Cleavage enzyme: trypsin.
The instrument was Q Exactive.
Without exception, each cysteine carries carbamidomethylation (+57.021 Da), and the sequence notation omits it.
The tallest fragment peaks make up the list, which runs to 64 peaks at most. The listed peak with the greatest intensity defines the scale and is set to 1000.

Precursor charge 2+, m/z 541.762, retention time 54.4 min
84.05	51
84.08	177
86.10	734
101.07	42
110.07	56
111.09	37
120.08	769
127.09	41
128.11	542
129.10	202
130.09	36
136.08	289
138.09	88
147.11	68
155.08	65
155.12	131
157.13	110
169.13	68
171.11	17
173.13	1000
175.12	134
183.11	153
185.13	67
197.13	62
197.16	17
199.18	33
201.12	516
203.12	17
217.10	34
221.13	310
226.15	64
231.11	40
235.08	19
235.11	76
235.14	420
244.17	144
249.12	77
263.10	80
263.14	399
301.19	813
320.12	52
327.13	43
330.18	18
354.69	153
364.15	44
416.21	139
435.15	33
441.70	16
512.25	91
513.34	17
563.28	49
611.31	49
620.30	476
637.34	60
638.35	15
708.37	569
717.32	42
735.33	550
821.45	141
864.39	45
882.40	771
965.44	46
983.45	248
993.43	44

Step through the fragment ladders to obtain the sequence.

The uncharged mass of the precursor at m/z 541.762 (2+) is 1081.509 Da.

Take water plus a proton (19.018) as the start and read the y series from the C-terminus:
y1 147.11: +128.09 = K
y2 244.17: +97.06 = P
y3 301.19: +57.02 = G
y4 416.21: +115.02 = D
y5 563.28: +147.07 = F
y6 620.30: +57.02 = G
y7 735.33: +115.03 = D
y8 882.40: +147.07 = F
y9 983.45: +101.05 = T
MH+ exceeds the last y ion by 99.07, corresponding to V

VTFDGFDGPK matches; calculated mass 1081.508 Da.

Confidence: confident, 99%
Marked peaks: 147.11 -> y1 +K, 244.17 -> y2 +P, 301.19 -> y3 +G, 416.21 -> y4 +D, 563.28 -> y5 +F, 620.30 -> y6 +G, 735.33 -> y7 +D, 882.40 -> y8 +F, 441.70 -> y8^2+, 983.45 -> y9 +T, 201.12 -> b2 +VT, 129.10 -> y1-H2O, 130.09 -> y1-NH3, 226.15 -> y2-H2O, 717.32 -> y7-H2O, 864.39 -> y8-H2O, 965.44 -> y9-H2O, 183.11 -> b2-H2O, 330.18 -> b3-H2O, 173.13 -> a2, 127.09 -> int. GP-CO, 155.08 -> int. GP, 221.13 -> int. TF-CO, 231.11 -> int. TF-H2O, 235.11 -> int. FD-CO, 249.12 -> int. TF, 263.10 -> int. FD, 320.12 -> int. FDG, 364.15 -> int. TFD, 435.15 -> int. DGFD, 84.08 -> imm K-NH3, 120.08 -> imm F